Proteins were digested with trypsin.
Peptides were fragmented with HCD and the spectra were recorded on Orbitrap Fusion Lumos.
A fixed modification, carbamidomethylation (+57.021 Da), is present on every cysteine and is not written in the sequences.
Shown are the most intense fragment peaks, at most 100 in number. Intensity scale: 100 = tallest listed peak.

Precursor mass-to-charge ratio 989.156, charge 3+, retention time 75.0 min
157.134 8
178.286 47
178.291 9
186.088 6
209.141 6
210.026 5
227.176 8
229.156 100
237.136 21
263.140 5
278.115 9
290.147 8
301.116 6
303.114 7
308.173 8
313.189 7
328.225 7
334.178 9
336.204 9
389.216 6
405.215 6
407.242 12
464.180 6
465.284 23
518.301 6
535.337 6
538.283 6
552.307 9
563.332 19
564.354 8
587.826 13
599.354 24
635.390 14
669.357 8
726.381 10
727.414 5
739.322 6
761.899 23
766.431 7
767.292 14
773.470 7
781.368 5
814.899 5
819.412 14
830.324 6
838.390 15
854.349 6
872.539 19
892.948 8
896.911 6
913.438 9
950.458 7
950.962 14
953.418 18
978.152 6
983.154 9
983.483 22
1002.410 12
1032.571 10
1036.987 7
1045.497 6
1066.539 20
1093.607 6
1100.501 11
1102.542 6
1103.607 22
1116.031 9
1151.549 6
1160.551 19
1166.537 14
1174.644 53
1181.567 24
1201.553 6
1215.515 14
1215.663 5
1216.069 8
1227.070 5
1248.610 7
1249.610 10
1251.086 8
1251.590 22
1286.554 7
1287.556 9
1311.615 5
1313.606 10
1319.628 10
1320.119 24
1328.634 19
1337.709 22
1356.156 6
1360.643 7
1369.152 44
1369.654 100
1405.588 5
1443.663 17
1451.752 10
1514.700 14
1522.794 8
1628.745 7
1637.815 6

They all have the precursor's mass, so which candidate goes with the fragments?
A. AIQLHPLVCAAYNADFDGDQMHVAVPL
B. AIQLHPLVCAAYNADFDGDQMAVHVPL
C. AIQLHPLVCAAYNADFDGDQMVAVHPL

B.

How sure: confident
Ions assigned: 1369.654 = b25²⁺ 13C; 229.156 = y2; 1174.644 = b11; 1369.152 = b25²⁺; 1320.119 = b24²⁺ 13C; 1181.567 = y11; 465.284 = y4; 761.899 = b14²⁺; 1337.709 = b12; 983.483 = prec-NH3³⁺; 1103.607 = b10; 237.136 = int. VH; 1066.539 = y10; 1328.634 = y12; 872.539 = b8; 563.332 = b5; 1443.663 = y13; 635.390 = y6; 950.962 = b17²⁺ 13C; 819.412 = b15²⁺; 1514.700 = y14; 587.826 = b11²⁺; 407.242 = int. AVHV; 1319.628 = b24²⁺; 726.381 = b13²⁺; 1032.571 = b9; 1451.752 = b13; 552.307 = b10²⁺; 336.204 = int. VHV; 983.154 = prec-H2O³⁺; 278.115 = int. YN; 892.948 = b16²⁺; 157.134 = a2; 669.357 = b12²⁺; 1522.794 = b14; 308.173 = int. AVH; 564.354 = y5; 1251.086 = b23²⁺; 1360.643 = b25-NH3²⁺; 766.431 = y7; 950.458 = b17²⁺; 1628.745 = y15; 313.189 = b3; 303.114 = int. CAA; 773.470 = b7; 328.225 = y3; 186.088 = int. NA; 535.337 = a5; 1201.553 = b22²⁺; 1637.815 = b15; 301.116 = int. NAD; 209.141 = int. VH-CO; 464.180 = int. YNAD; 1311.615 = y12-NH3